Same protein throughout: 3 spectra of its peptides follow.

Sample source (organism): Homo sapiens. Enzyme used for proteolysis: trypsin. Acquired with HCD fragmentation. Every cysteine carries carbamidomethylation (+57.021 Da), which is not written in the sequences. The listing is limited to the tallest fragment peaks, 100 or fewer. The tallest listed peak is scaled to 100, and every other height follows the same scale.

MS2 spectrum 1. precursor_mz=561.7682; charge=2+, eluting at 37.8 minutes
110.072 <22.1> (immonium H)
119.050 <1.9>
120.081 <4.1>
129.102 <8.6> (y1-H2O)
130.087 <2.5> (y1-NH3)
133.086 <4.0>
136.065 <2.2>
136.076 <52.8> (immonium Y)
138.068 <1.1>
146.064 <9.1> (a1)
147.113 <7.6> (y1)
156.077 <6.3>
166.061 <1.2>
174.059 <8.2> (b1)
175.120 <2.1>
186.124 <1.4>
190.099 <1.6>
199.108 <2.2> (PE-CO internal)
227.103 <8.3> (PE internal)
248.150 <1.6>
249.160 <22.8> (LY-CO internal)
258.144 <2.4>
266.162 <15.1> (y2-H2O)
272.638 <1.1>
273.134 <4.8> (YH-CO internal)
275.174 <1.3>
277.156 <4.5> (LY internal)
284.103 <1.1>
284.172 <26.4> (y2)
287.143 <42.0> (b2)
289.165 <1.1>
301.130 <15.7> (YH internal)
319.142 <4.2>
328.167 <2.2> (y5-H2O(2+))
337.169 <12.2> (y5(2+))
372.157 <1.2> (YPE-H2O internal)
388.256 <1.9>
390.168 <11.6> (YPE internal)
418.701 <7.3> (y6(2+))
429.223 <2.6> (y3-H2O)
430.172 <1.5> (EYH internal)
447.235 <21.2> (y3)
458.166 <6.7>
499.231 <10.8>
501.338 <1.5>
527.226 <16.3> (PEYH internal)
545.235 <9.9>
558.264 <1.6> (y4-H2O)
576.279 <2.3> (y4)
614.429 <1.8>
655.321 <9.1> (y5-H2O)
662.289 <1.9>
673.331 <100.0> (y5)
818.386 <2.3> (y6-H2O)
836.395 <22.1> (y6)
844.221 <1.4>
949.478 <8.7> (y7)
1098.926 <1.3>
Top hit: (ac)-MLYPEYHK - very strong

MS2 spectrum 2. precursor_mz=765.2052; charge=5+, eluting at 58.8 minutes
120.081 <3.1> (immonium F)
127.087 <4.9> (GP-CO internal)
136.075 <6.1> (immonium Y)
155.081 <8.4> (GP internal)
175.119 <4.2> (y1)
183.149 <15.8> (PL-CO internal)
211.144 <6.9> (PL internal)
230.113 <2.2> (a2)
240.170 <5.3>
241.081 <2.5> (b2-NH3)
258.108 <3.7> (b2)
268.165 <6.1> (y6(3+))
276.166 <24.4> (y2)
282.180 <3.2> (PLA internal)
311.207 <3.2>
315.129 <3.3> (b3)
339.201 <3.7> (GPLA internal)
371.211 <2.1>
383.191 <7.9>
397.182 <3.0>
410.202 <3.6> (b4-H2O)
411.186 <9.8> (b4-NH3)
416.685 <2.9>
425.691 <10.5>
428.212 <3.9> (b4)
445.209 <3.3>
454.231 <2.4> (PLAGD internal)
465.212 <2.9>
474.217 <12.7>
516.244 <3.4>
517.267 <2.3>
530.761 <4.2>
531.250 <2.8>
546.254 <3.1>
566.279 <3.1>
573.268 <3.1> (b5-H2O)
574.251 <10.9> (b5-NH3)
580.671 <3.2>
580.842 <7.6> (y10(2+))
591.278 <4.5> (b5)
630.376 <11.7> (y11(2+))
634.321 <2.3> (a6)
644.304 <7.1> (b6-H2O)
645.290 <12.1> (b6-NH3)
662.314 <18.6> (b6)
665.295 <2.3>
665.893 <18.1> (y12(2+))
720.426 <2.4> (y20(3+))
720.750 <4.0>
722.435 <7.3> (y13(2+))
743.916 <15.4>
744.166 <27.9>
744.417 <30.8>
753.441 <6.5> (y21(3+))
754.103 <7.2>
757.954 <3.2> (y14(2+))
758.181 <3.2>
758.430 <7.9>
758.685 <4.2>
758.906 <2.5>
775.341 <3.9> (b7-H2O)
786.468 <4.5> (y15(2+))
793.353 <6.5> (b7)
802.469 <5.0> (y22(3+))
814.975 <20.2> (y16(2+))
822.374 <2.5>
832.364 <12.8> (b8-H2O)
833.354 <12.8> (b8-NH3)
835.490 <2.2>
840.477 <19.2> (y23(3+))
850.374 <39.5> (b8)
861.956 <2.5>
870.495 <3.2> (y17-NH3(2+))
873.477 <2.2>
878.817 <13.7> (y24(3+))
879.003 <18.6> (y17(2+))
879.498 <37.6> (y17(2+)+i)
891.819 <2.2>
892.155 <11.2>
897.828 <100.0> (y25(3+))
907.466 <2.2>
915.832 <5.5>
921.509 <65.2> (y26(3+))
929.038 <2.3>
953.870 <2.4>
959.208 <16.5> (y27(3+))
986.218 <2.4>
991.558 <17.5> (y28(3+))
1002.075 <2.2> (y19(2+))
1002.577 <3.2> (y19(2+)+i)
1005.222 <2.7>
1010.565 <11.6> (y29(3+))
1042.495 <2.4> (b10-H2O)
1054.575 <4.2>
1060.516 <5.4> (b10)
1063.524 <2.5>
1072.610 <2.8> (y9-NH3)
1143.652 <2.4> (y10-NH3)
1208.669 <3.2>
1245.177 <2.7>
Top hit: QEGLYAMGPLAGDNFVRFVQGGALAVASSLLRKETR - very strong

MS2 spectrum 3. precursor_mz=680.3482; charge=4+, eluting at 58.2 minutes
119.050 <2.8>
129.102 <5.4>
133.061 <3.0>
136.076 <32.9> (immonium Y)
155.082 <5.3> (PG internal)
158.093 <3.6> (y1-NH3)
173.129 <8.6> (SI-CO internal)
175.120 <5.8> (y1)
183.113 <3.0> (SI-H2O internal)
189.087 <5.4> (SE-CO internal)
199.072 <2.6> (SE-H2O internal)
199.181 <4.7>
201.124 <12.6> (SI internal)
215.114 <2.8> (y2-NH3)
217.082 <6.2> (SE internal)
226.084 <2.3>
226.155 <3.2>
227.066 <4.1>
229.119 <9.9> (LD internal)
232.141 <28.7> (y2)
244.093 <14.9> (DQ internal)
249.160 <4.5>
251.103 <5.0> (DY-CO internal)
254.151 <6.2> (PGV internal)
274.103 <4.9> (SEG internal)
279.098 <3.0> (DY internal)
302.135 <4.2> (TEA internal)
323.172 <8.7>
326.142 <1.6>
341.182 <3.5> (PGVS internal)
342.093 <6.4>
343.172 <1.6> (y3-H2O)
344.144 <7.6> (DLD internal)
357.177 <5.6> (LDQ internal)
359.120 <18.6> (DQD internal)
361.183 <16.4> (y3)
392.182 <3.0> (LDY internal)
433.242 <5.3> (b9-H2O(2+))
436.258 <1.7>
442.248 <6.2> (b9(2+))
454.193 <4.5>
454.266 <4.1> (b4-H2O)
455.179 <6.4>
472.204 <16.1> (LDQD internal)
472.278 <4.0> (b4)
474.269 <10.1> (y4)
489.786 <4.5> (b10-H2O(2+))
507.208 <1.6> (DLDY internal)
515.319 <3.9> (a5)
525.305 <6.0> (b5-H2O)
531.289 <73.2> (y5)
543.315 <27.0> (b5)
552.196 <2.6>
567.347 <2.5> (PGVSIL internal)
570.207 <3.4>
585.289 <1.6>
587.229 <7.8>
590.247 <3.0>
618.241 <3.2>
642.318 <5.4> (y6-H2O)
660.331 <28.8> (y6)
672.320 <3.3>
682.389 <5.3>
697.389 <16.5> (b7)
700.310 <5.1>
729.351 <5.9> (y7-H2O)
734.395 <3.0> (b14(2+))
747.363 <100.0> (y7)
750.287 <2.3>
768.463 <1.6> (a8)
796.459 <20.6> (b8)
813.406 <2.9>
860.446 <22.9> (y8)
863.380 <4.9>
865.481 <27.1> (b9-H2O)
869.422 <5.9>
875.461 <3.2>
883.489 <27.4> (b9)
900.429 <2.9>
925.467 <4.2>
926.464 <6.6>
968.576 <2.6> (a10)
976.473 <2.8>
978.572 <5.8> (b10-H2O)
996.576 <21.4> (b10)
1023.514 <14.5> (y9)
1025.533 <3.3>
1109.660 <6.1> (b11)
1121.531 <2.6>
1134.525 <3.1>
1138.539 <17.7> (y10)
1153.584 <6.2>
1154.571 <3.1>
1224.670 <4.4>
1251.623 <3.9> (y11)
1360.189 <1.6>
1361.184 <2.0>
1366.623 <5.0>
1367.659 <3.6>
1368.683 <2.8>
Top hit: KLTEAPGVSILDQDLDYLSEGLEGR - strong

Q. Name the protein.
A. Oxidative stress-induced growth inhibitor 1 (OSGIN1, Q9UJX0).

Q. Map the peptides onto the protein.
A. KLTEAPGVSILDQDLDYLSEGLEGR (56-80), MLYPEYHK (332-339), QEGLYAMGPLAGDNFVRFVQGGALAVASSLLRKETR (439-474).

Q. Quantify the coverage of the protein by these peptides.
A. They account for 69 of the protein's 477 residues (14%).